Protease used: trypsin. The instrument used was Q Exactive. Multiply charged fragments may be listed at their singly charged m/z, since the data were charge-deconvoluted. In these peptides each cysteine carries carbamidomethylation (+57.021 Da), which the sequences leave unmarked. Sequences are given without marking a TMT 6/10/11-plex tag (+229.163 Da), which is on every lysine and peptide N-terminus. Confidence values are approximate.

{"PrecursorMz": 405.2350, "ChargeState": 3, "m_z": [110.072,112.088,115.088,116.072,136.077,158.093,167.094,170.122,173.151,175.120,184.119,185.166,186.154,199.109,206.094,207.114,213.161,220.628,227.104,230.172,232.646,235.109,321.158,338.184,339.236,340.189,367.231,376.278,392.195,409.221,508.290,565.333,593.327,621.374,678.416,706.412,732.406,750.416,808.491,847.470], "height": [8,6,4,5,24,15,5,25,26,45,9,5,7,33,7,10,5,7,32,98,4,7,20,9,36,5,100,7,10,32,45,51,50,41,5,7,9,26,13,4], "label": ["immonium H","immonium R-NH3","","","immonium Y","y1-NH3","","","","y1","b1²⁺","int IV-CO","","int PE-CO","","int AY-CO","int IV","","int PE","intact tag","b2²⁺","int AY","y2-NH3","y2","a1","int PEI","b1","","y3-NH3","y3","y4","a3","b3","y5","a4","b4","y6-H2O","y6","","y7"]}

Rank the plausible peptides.
#1 HPEIVAYR	very strong, 99%